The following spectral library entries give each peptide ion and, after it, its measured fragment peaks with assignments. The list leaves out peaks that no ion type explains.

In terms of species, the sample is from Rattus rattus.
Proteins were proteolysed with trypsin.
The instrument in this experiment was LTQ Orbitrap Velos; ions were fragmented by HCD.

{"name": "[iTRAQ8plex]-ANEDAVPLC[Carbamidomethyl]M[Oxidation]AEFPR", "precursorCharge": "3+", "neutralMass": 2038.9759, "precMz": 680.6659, "mz_array": [175.119, 183.149, 211.144, 272.172, 305.210, 371.174, 376.247, 419.240, 430.156, 463.696, 490.289, 536.766, 548.284, 568.764, 702.356, 718.287, 734.359, 766.354, 777.403, 805.396, 862.388, 876.469, 904.464, 926.385, 975.469, 1039.467, 1072.525, 1136.522], "intensity_array": [5, 19, 10, 13, 4, 8, 16, 16, 4, 6, 13, 9, 5, 37, 7, 6, 58, 7, 9, 100, 18, 9, 55, 20, 6, 6, 45, 33], "assignment": ["y1", "int PL-CO", "int PL", "y2", "tag ion", "int PLC[Carbamidomethyl]", "b1", "y3", "int NEDA", "y7^2", "b2", "y9-CH4SO^2", "y4", "y9^2", "y6-CH4SO", "int PLC[Carbamidomethyl]M[Oxidation]AE", "b4", "y6", "a5", "b5", "y7-CH4SO", "a6", "b6", "y7", "y8-CH4SO", "y8", "y9-CH4SO", "y9"]}
Certainty: 99%

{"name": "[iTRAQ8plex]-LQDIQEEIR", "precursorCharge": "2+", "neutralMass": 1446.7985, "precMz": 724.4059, "mz_array": [101.071, 158.092, 175.119, 241.082, 242.150, 244.093, 258.109, 259.093, 271.177, 288.203, 305.208, 357.177, 369.140, 387.151, 390.298, 417.246, 418.293, 661.379, 674.347, 774.464, 787.431, 1030.517], "intensity_array": [12, 29, 99, 16, 26, 21, 19, 10, 23, 100, 14, 46, 11, 17, 12, 26, 49, 58, 15, 10, 69, 11], "assignment": ["imm. Q", "y1-NH3", "y1", "int EE-H2O", "int IQ", "int QD", "int QE", "int EE", "y2-NH3", "y2", "tag ion", "int QDI", "int QEE-H2O", "int QEE", "a1", "y3", "b1", "b3", "y5", "b4", "y6", "y8"]}
Certainty: 99%